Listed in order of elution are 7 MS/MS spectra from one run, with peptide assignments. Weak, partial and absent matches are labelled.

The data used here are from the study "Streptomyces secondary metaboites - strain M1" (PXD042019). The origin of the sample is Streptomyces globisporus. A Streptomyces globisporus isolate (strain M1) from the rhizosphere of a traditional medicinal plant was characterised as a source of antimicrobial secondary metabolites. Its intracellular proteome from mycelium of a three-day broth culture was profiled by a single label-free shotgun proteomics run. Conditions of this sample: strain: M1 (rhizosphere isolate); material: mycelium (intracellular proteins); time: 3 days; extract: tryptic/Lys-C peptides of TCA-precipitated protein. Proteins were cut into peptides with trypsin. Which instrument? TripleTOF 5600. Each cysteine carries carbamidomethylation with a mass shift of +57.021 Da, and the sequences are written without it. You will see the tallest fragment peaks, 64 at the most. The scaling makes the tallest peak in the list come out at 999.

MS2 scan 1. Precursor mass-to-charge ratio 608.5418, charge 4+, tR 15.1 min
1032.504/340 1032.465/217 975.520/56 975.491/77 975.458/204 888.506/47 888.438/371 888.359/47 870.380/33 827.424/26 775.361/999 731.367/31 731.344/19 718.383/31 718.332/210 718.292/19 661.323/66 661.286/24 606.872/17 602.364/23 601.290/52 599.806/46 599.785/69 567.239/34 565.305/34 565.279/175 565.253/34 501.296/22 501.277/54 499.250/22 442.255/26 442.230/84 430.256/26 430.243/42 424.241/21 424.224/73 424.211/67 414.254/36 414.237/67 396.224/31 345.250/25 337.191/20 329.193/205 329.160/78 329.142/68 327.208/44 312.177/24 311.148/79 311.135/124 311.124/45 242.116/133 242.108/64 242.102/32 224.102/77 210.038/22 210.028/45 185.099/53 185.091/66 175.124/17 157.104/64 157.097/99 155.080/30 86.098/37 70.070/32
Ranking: unknown
Some peaks fit a peptide that may have been co-isolated: SPGSIGGCATPGR, 2+, precursor 608.79. Ions: 185.091: b2, 329.193: y3, 430.243: y4, 442.230: b5, 499.250: b6, 501.277: y5, 718.332: y7, 888.438: y9

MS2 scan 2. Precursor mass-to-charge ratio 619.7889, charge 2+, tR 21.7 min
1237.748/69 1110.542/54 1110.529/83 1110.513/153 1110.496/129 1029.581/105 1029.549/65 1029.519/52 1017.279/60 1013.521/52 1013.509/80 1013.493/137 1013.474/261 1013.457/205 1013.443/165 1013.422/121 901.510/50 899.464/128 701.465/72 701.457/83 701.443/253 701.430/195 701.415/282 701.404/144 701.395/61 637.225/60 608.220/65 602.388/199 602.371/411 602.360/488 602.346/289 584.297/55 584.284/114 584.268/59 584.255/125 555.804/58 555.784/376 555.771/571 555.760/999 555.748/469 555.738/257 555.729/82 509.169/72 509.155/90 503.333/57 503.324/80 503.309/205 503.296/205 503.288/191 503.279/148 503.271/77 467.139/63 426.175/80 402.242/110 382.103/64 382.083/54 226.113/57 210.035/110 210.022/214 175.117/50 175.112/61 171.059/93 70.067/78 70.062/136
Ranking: no peptide assigned

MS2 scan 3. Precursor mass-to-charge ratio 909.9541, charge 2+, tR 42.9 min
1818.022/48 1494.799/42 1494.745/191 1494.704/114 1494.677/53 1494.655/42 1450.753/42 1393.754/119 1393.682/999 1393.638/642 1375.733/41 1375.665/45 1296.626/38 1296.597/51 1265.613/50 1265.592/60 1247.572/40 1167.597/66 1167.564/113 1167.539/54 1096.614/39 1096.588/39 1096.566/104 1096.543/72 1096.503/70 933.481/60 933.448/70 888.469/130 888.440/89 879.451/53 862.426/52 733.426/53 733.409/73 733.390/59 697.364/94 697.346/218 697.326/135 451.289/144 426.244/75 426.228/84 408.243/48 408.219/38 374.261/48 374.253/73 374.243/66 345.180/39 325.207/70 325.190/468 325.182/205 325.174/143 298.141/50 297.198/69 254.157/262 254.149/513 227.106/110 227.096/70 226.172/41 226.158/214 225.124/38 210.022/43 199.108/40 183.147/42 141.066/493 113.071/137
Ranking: none found

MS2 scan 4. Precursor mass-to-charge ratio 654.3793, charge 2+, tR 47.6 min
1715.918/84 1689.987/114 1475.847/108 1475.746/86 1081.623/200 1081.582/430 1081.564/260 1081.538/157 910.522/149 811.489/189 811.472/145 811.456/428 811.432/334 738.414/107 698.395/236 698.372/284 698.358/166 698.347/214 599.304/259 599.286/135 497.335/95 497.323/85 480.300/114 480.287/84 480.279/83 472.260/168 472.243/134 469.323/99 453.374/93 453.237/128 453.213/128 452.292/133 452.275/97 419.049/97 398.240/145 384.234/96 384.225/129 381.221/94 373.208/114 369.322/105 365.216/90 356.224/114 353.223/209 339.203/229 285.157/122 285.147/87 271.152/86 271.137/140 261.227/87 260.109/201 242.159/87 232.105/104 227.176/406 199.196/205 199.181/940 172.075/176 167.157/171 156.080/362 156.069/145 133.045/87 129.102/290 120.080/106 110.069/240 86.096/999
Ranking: unassigned

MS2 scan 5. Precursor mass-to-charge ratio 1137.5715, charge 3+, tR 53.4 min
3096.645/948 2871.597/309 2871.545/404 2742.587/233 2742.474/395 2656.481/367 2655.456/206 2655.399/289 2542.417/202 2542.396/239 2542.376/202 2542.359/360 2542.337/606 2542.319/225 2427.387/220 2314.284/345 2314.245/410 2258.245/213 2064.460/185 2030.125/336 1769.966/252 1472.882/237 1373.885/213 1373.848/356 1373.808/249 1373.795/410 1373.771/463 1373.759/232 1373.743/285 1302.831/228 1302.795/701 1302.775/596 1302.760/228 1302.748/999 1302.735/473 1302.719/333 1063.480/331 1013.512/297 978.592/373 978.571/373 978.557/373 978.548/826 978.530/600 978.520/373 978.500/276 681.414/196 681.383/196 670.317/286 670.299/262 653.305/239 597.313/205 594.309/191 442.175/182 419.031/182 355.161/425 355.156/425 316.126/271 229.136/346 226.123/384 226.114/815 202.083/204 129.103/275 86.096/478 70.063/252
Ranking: unknown

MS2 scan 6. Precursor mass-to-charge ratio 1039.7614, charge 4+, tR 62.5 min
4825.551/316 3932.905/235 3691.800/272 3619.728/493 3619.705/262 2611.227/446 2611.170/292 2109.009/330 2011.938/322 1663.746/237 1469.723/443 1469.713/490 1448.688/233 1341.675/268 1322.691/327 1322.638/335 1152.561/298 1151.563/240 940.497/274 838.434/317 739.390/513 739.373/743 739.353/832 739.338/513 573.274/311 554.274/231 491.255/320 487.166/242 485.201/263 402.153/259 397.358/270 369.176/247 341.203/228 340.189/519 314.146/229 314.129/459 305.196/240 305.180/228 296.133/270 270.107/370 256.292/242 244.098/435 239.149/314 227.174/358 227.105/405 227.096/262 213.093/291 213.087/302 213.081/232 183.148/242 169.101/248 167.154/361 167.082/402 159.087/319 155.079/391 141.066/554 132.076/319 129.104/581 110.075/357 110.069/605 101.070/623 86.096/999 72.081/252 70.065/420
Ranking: no peptide assigned

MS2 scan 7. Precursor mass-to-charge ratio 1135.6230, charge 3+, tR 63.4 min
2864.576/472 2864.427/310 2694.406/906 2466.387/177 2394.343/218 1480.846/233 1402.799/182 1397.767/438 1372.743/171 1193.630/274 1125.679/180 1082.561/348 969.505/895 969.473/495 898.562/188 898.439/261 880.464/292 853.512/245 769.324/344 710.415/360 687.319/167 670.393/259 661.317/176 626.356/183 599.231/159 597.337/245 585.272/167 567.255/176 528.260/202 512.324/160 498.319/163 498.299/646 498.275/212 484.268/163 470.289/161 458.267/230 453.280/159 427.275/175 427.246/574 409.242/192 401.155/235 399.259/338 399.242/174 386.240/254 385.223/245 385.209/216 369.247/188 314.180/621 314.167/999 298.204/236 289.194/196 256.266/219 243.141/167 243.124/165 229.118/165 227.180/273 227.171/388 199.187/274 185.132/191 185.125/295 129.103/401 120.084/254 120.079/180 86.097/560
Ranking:
1. ILAELAVNDANAFAALVEVAQKALPSDVNAPKAA (prob. 0.60)
2. something else (prob. 0.40)
Ion assignments: 86.097: imm(L/I), 120.079: imm(F), 227.171: b2, 289.194: y3, 386.240: y4, 409.242: b4-H2O, 670.393: y7, 969.505: y10, 1397.767: y28++, 1480.846: y15, 2466.387: y25